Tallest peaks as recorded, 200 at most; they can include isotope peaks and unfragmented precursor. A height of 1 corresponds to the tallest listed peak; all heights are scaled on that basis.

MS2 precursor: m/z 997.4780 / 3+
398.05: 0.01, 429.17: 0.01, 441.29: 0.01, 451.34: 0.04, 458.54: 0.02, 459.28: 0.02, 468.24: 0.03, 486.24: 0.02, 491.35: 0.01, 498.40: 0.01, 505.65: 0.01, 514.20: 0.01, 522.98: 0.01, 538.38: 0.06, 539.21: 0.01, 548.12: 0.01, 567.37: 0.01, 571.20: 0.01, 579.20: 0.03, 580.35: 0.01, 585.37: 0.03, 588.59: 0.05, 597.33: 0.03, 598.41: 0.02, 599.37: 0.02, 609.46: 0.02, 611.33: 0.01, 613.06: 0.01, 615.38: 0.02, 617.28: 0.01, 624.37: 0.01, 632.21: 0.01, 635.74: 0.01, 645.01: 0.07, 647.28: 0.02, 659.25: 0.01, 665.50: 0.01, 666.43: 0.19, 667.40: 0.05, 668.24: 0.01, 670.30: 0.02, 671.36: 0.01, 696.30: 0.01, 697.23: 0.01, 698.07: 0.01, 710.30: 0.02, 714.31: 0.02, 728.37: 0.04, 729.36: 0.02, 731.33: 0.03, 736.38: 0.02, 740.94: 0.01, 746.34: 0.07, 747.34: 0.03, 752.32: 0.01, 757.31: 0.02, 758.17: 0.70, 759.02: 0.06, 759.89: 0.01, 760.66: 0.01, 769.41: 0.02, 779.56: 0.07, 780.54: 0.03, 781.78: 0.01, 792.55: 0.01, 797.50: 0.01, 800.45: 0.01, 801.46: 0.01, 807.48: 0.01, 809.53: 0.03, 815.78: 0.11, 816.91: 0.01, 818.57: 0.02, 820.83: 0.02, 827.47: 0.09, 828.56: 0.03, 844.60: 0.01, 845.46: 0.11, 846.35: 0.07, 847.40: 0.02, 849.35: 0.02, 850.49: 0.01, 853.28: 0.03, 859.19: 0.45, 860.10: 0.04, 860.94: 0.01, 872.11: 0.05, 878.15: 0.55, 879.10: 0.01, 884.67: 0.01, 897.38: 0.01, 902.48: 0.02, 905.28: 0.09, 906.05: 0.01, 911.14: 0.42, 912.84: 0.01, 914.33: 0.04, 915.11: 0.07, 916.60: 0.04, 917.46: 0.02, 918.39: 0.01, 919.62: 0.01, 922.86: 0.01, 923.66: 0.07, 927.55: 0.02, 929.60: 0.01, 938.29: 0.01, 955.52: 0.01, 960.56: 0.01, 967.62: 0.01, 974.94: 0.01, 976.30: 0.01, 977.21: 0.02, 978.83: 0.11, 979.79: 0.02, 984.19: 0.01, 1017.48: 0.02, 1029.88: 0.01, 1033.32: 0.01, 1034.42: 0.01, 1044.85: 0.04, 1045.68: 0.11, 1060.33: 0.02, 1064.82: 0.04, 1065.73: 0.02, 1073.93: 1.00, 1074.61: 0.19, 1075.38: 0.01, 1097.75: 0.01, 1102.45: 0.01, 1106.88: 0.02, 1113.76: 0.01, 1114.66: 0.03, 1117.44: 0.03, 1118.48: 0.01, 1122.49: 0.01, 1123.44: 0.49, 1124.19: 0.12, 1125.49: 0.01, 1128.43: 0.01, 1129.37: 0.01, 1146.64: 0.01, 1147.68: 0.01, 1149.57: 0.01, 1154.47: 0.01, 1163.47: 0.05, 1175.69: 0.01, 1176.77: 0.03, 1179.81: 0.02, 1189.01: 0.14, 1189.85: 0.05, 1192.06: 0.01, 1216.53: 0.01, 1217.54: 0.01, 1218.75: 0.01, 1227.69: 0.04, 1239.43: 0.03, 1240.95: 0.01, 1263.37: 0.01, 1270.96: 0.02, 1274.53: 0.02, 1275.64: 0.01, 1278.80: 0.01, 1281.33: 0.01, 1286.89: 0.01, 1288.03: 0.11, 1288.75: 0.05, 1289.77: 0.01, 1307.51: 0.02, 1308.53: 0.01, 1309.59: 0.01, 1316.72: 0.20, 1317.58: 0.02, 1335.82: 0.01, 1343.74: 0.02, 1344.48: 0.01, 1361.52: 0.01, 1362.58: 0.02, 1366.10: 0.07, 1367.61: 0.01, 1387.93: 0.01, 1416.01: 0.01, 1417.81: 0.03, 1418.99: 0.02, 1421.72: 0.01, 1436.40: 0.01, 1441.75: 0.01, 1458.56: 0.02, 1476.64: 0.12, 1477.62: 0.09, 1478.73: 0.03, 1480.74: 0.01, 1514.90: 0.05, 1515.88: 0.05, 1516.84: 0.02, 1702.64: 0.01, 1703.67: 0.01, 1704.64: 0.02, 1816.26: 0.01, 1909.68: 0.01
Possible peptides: {"MEVGPTMVGDEQSDPELMQHLGASK(+304.21)": "99%"}
Elemental formula: C119[13C]7H205N31[15N]2O44S3 | Monoisotopic mass: 2989.4156 Da | Precursor mass error: -1.1 ppm | Matched intensity: 63% | Cleavages seen: 17 of 24 | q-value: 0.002 | Protein match: GTP cyclohydrolase 1 feedback regulatory protein (GCHFR, P30047) | Location: 12-36 | Protein's organism: Homo sapiens | Order taken from the database: M1-E2, P5-T6, G9-Q12, L17-Q19
Marked peaks: 451.34 = y1 | 538.38 = y2 | 609.46 = y3 | 666.43 = y4 | 779.56 = y5 | 916.60 = y6 | 1288.75 = y9 | 645.01 = y9^2 | 1417.81 = y10 | 1514.90 = y11 | 758.17 = y11^2 | 815.78 = y12^2 | 859.19 = y13^2 | 1073.93 = y17^2 | 1123.44 = y18^2 | 1189.01 = y19^2 | 1288.03 = y21^2 | 878.15 = y22^3 | 911.14 = y23^3 | 615.38 = b6 | 746.34 = b7 | 845.46 = b8 | 1476.64 = b14 | 978.83 = y15-H2O^2 | 597.33 = b6-H2O | 728.37 = b7-H2O | 827.47 = b8-H2O | 486.24 = a5 | 539.21 = y2 M+1 | 667.40 = y4 M+1 | 729.36 = b7-H2O M+1 | 747.34 = b7 M+1 | 780.54 = y5 M+1 | 828.56 = b8-H2O M+1 | 846.35 = b8 M+1 | 917.46 = y6 M+1 | 1289.77 = y9 M+1 | 1418.99 = y10 M+1 | 1477.62 = b14 M+1 | 1515.88 = y11 M+1

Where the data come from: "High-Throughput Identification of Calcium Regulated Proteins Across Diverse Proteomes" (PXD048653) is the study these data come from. The sample was prepared from Homo sapiens. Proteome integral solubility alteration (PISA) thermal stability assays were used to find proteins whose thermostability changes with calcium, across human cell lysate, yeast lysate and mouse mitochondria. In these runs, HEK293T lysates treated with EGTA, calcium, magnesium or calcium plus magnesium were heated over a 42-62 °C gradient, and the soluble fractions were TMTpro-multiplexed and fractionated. The sample: strain: HEK293T; material: cell lysate, soluble fraction after heating; treatment: thermal gradient 42-62 °C (PISA); fraction: 3. enzyme=trypsin. Instrument: Orbitrap Eclipse, CID. Fragment m/z values are accurate only to about 0.5.